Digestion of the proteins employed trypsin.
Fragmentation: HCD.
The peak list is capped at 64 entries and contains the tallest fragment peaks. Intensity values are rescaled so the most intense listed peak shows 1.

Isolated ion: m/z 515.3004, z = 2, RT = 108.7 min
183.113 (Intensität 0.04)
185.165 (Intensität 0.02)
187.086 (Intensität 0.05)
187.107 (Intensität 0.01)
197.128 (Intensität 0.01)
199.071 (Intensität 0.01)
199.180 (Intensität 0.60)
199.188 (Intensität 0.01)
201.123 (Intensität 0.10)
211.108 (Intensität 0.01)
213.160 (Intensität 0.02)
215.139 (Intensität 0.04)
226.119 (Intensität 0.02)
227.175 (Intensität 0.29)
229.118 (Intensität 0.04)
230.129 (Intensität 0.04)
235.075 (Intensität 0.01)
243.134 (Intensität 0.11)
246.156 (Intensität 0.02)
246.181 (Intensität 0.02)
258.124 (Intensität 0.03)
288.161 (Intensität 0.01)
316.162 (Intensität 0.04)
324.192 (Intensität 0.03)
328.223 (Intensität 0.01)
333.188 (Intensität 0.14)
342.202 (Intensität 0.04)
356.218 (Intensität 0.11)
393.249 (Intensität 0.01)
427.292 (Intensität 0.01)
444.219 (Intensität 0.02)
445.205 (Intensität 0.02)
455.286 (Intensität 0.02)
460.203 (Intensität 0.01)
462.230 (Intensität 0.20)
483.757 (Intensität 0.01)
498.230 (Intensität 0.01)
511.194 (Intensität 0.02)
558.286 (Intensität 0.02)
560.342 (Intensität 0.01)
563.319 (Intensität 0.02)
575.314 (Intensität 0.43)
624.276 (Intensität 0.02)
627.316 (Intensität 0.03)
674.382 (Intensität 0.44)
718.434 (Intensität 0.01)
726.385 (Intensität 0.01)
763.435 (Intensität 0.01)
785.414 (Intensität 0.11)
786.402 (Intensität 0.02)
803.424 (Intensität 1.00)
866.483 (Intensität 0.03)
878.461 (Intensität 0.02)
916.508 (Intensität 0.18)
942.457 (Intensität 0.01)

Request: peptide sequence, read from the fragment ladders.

Precursor m/z 515.3004, charge 2+, neutral mass 1028.586 Da.

y ions: C-terminus first, starting mass water plus a proton (19.018):
y2 246.156: +227.138 = perhaps A + R, or L/I + N, or Q + V (order unknown)
y3 333.188: +87.032 = S
y4 462.230: +129.042 = E
y5 575.314: +113.084 = L/I
y6 674.382: +99.068 = V
y7 803.424: +129.042 = E
y8 916.508: +113.084 = L/I
From the last y ion up to MH+: 113.09 = L/I

Reading from the N-terminal end, the b series starts at a proton (1.007):
b2 227.175: +226.168 = maybe L/I + L/I
b3 356.218: +129.043 = E
b4 455.286: +99.068 = V

Result: LLEVLES<gap 227.138>, incomplete where a mass is shown. Leu and Ile weigh the same, so both are written L.

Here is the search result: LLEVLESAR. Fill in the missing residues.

227.138 = AR (calculated 227.138)
Total: 1028.587 Da calculated, 1028.586 Da from the precursor.

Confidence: high, 99%
Peak identities: y2 (246.16), y3 (333.19), y4 (462.23), y5 (575.31), y5++ (288.16), y6 (674.38), y7 (803.42), y8 (916.51), b2 (227.18), b3 (356.22), b4 (455.29), y3-NH3 (316.16), y4-H2O (444.22), y4-NH3 (445.21), y5-NH3 (558.29), y7-H2O (785.41), y7-NH3 (786.40), a2 (199.18), a3 (328.22), a4 (427.29), int. VL-CO (185.17), int. EV-CO (201.12), int. EV-H2O (211.11), int. VL (213.16), int. LE-CO (215.14), int. EV (229.12), int. LE (243.13), int. LEV-H2O (324.19), int. LEV (342.20)